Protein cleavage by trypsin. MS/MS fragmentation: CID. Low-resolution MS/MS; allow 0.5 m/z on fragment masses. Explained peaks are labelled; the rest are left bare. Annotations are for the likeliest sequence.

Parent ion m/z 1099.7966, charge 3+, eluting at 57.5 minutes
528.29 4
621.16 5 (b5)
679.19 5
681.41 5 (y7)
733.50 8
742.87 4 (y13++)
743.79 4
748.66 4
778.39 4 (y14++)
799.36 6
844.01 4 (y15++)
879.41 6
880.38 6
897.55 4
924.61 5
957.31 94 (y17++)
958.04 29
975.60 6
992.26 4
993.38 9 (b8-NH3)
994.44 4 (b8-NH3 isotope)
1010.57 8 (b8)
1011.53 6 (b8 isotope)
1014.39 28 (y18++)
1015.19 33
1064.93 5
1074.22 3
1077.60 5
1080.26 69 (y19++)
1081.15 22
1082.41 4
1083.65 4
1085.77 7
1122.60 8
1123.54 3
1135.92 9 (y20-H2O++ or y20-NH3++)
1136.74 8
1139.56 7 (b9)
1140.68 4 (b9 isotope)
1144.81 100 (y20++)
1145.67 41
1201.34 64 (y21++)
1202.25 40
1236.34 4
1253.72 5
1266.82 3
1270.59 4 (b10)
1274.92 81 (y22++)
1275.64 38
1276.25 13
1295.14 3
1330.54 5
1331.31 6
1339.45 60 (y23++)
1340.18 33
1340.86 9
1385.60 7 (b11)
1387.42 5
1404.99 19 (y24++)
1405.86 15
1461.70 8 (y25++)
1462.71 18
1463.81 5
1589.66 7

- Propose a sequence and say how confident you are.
  MDENMEFLEMDPEMAQRYLNEGFSGGEK (secure)